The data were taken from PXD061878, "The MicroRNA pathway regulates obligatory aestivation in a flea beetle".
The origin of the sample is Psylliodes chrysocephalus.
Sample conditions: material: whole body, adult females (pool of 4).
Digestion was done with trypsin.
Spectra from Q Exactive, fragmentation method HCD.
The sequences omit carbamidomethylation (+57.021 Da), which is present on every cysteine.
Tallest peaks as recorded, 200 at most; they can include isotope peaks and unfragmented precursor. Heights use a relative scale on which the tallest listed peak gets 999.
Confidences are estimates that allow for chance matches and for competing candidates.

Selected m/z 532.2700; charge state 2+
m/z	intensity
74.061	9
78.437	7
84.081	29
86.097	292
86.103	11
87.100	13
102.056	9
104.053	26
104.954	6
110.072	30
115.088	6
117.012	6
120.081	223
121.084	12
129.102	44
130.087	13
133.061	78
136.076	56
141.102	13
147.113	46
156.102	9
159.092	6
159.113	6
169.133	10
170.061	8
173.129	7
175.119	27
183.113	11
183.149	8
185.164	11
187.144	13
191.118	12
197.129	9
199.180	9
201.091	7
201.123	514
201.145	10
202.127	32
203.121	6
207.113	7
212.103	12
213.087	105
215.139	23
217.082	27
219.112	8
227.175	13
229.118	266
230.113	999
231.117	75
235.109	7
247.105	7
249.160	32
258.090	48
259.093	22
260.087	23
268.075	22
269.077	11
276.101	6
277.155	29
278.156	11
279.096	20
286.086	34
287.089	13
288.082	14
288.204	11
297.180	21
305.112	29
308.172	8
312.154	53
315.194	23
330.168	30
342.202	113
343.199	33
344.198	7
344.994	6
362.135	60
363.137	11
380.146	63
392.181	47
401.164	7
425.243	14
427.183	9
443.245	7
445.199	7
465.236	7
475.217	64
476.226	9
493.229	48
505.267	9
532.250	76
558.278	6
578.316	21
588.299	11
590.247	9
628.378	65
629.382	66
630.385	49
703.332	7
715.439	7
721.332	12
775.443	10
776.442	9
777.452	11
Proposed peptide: DILYDTLPN
Confidence: 0.95
Theoretical neutral mass: 1062.5233 Da
Mass error: +2.0 ppm
Share of listed intensity explained: 69%
Bond coverage: 6 of 8
Organism: Psylliodes chrysocephalus
Precursor neutral mass: 1062.525 Da
Order not fixed by the main ion series: D1-I2, D5-T6
Assigned peaks: 74.061 (immonium T); 86.097 (immonium L/I); 87.100 (immonium L/I+i); 133.061 (y1); 136.076 (immonium Y); 187.144 (internal-TL-CO); 197.129 (internal-TL-H2O); 199.180 (internal-IL-CO); 201.123 (a2); 202.127 (a2+i); 212.103 (y2-H2O); 213.087 (y2-NH3); 215.139 (internal-TL); 217.082 (internal-DT); 227.175 (internal-IL); 229.118 (b2); 230.113 (y2); 231.117 (y2+i); 249.160 (internal-LY-CO); 277.155 (internal-LY); 278.156 (internal-LY+i); 279.096 (internal-YD); 312.154 (internal-DTL-H2O); 330.168 (internal-DTL); 342.202 (b3); 343.199 (y3); 362.135 (internal-YDT-H2O); 363.137 (internal-YDT-H2O+i); 380.146 (internal-YDT); 392.181 (internal-LYD); 493.229 (internal-LYDT); 505.267 (b4); 703.332 (b6-H2O)